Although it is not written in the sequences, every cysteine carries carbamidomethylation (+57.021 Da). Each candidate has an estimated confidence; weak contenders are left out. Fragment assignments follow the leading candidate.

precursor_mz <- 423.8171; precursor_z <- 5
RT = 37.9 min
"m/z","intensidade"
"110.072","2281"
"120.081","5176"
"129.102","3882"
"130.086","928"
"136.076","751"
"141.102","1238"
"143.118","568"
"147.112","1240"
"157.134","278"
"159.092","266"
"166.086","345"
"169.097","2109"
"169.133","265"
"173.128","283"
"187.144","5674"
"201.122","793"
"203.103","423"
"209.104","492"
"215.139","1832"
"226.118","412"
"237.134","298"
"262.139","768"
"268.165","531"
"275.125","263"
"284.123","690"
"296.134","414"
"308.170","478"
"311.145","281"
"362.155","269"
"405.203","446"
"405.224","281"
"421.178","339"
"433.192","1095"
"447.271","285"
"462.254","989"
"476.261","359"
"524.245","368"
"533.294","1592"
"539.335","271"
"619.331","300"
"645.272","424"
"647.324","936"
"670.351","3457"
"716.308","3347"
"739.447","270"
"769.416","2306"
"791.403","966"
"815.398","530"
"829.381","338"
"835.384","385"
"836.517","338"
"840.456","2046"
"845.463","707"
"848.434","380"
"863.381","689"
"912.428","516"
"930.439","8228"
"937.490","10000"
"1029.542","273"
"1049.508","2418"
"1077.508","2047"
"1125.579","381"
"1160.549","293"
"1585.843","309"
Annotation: y1 +K (147.11), y2 +D (262.14), y4 +SL (462.25), y5 +A (533.29), y6 +H (670.35), y7 +V (769.42), y8 +A (840.46), b2 +TL (215.14), b6 (647.32), b9 +PAD (930.44), b10 +F (1077.51), y1-H2O (129.10), y1-NH3 (130.09), b3-H2O (268.17), b9-H2O (912.43), b11-H2O (1160.55), a2 (187.14), a6 (619.33), a10 (1049.51), int PA-CO (141.10), int PA (169.10), int SL-CO (173.13), int SL (201.12), int HA (209.10), int VH (237.13), int HH (275.13), int PAD (284.12), int ASH (296.13), int AVH (308.17), int SHH (362.16), int PAVH (405.22), int ASHH (433.19), int PAVHA (476.26), immonium H (110.07), immonium F (120.08)
Peptide: TLASHHPADFTPAVHASLDK
Match probability: 99%
Calculated monoisotopic mass: 2114.0545 Da | Mass error: -2.5 ppm | Matched intensity: 70% | Cleavages seen: 11 of 19 | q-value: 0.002 | Observed mass: 2114.049 Da

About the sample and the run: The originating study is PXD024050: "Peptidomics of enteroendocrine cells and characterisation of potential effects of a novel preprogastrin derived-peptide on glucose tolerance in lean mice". The sample derives from Mus musculus. Proteolytic digestion was not part of the sample preparation. The mass spectrometer used for acquisition was Q Exactive.